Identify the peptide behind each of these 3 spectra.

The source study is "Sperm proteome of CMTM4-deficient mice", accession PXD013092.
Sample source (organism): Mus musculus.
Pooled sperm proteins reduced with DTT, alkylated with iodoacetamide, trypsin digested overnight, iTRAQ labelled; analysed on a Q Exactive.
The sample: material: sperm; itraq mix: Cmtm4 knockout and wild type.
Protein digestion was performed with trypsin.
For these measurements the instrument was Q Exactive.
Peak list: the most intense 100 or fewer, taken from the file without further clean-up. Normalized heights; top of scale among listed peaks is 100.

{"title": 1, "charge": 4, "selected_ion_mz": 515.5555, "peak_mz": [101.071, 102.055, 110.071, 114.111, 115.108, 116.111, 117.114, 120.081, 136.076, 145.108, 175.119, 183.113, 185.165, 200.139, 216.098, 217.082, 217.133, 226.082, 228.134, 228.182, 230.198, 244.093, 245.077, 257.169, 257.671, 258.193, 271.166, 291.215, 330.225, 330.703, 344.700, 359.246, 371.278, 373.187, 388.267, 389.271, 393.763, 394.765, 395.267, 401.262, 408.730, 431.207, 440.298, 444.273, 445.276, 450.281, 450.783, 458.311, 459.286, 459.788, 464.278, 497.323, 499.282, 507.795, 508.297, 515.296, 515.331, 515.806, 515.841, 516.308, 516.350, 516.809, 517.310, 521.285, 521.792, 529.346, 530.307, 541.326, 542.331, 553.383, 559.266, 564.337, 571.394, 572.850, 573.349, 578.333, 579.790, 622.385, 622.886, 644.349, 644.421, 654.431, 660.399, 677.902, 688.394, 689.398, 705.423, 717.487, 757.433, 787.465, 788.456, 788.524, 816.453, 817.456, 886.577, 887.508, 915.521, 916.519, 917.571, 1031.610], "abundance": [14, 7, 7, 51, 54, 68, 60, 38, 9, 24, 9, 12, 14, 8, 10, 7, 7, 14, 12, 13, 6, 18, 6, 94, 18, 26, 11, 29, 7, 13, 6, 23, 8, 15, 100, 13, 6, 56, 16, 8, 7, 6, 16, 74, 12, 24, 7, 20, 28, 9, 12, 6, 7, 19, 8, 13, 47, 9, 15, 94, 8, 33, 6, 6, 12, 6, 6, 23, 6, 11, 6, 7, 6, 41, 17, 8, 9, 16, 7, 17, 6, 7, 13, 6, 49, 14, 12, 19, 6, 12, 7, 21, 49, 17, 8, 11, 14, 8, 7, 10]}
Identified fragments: y1 +K[iTRAQ4plex] at 291.22; y2 +P at 388.27; y4 +GK[iTRAQ4plex] at 717.49; y4²⁺ at 359.25; y5 +A at 788.52; y5²⁺ at 394.77; y6 +E at 917.57; y6²⁺ at 459.29; y7 +N at 1031.61; y8²⁺ +I at 572.85; y9²⁺ +V at 622.39; b1 +[iTRAQ4plex]-L at 258.19; b2 +W at 444.27; b3 +P at 541.33; b4 +F at 688.39; b5 +Q at 816.45; b6 +V at 915.52; y6-H2O²⁺ at 450.28; y7-NH3²⁺ at 507.80; y8-NH3²⁺ at 564.34; y10-NH3²⁺ at 677.90; a1 at 230.20; a4 at 660.40; a5 at 788.46; internal QV-CO at 200.14; internal NE-CO at 216.10; internal NE-H2O at 226.08; internal QV at 228.13; internal NE at 244.09; internal GK[iTRAQ4plex] at 330.23; internal PFQ at 373.19; internal AGK[iTRAQ4plex] at 401.26; internal WPF at 431.21; internal EAGK[iTRAQ4plex] at 530.31; internal WPFQ at 559.27; immonium Q at 101.07; immonium E at 102.06; immonium F at 120.08; intact tag at 145.11; reporter ion at 114.11; reporter ion at 115.11; reporter ion at 116.11; reporter ion at 117.11; y2 13C at 389.27; y5²⁺ 13C at 395.27; b2 13C at 445.28; y6-H2O²⁺ 13C at 450.78; y6²⁺ 13C at 459.79; y7-NH3²⁺ 13C at 508.30; b3 13C at 542.33; y8²⁺ 13C at 573.35; y9²⁺ 13C at 622.89; b4 13C at 689.40; b5 13C at 817.46; b6 13C at 916.52
Plausible peptides:
#1 [iTRAQ4plex]-LWPFQVINEAGK[iTRAQ4plex]PK[iTRAQ4plex] | very high, 99%
Chemical formula: C90[13C]9H155N22[15N]3O22
Precursor mass error: -3.0 ppm
Backbone bonds with an ion: 12 of 13

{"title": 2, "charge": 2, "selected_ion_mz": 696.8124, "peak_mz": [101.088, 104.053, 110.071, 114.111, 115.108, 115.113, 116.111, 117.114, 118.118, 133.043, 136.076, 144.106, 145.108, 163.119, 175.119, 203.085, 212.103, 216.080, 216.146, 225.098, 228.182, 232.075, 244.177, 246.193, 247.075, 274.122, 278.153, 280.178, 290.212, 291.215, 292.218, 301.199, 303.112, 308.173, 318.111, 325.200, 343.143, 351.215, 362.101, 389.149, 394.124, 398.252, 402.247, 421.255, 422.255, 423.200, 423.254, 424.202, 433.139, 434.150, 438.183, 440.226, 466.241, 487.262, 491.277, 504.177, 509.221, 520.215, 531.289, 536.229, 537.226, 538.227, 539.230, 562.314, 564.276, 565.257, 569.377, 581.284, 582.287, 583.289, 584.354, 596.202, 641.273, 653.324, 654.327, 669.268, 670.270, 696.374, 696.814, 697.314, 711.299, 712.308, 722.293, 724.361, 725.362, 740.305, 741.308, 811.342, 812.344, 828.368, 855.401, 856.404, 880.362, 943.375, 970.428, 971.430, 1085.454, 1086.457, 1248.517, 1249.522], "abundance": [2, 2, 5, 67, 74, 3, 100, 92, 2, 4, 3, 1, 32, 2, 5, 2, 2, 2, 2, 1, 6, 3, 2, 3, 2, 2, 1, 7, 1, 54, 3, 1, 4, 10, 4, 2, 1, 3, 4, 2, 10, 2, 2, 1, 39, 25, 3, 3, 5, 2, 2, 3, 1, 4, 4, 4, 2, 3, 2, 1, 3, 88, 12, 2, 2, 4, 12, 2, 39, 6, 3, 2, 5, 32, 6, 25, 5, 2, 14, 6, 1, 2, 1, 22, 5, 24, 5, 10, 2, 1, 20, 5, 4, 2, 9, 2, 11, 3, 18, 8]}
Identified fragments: y1 +K[iTRAQ4plex] at 291.22; y2 +M at 422.26; y3 +C[Carbamidomethyl] at 582.29; y4 +A at 653.32; y5 +A at 724.36; y6 +M at 855.40; y7 +D at 970.43; y8 +D at 1085.45; b1 +[iTRAQ4plex]-Y at 308.17; b2 +D at 423.20; b3 +D at 538.23; b4 +M at 669.27; b5 +A at 740.31; b6 +A at 811.34; y3-H2O at 564.28; y3-NH3 at 565.26; b3-H2O at 520.22; b5-H2O at 722.29; a1 at 280.18; a4 at 641.27; a5 at 712.31; p²⁺ at 696.81; internal MA at 203.09; internal AC[Carbamidomethyl] at 232.08; internal DM at 247.08; internal MAA at 274.12; internal AAC[Carbamidomethyl] at 303.11; internal DMA at 318.11; internal DDM at 362.10; internal DMAA at 389.15; internal DDMA at 433.14; internal MAAC[Carbamidomethyl] at 434.15; immonium M at 104.05; immonium C(cam) at 133.04; immonium Y at 136.08; intact tag at 145.11; reporter ion at 114.11; reporter ion at 115.11; reporter ion at 115.11; reporter ion at 116.11; reporter ion at 117.11; reporter ion 13C at 118.12; y1 13C at 292.22; y2 13C at 423.25; b2 13C at 424.20; b3 13C at 539.23; y3 13C at 583.29; y4 13C at 654.33; b4 13C at 670.27; p²⁺ 13C at 697.31; y5 13C at 725.36; b5 13C at 741.31; b6 13C at 812.34; y6 13C at 856.40; y7 13C at 971.43; y8 13C at 1086.46
Plausible peptides:
#1 [iTRAQ4plex]-YDDMAAC[Carbamidomethyl]MK[iTRAQ4plex] | very high, 99%
Chemical formula: C52[13C]6H93N13[15N]2O18S3
Precursor mass error: -1.8 ppm
Backbone bonds with an ion: 8 of 8

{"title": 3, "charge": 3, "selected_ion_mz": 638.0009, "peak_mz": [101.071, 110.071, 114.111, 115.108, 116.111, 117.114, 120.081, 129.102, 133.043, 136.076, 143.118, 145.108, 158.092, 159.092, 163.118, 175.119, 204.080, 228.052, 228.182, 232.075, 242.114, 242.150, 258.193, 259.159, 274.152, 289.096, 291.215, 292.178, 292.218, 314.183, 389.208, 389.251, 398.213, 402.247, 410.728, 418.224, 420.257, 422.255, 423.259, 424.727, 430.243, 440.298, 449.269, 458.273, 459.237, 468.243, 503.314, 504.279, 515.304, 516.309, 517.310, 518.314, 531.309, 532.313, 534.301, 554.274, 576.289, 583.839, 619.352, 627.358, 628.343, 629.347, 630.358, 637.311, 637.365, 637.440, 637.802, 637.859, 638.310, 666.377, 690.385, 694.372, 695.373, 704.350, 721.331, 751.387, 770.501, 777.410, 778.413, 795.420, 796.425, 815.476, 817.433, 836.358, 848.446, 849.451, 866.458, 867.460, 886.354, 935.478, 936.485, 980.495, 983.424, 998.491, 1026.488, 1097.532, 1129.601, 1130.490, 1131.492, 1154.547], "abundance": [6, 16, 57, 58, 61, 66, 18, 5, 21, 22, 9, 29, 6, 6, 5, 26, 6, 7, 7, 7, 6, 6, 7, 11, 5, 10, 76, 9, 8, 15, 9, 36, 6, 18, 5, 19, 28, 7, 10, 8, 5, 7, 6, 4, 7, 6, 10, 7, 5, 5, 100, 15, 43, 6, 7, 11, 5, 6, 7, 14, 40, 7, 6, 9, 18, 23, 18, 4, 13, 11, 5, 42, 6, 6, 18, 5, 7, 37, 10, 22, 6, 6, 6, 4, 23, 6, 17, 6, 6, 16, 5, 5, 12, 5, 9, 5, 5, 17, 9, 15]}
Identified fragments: y1 +K[iTRAQ4plex] at 291.22; y2 +E at 420.26; y3 +P at 517.31; y3²⁺ at 259.16; y6 +GIQ at 815.48; b1 +[iTRAQ4plex]-L at 258.19; b2 +C[Carbamidomethyl] at 418.22; b3 +L at 531.31; b4 +Y at 694.37; b5 +T at 795.42; b6 +A at 866.46; b7 +C[Carbamidomethyl] at 1026.49; b8 +A at 1097.53; b9 +G at 1154.55; y2-H2O at 402.25; y4-H2O at 627.36; y4-NH3 at 628.34; y4-H2O²⁺ at 314.18; b5-H2O at 777.41; b6-H2O at 848.45; a3 at 503.31; a4 at 666.38; a7 at 998.49; internal AC[Carbamidomethyl]-CO at 204.08; internal AC[Carbamidomethyl] at 232.08; internal IQ at 242.15; internal C[Carbamidomethyl]AG at 289.10; internal IQPE at 468.24; immonium Q at 101.07; immonium C(cam) at 133.04; immonium Y at 136.08; intact tag at 145.11; reporter ion at 114.11; reporter ion at 115.11; reporter ion at 116.11; reporter ion at 117.11; y1 13C at 292.22; y3 13C at 518.31; b3 13C at 532.31; y4-NH3 13C at 629.35; b4 13C at 695.37; b5-H2O 13C at 778.41; b5 13C at 796.43; b6-H2O 13C at 849.45; b6 13C at 867.46
Plausible peptides:
#1 [iTRAQ4plex]-LC[Carbamidomethyl]LYTAC[Carbamidomethyl]AGIQPEK[iTRAQ4plex] | very high, 99%
Chemical formula: C78[13C]6H138N20[15N]2O24S2
Precursor mass error: -1.5 ppm
Backbone bonds with an ion: 12 of 13
From protein: NAD-dependent malic enzyme, mitochondrial (Me2, Q99KE1)
Protein's organism: Mus musculus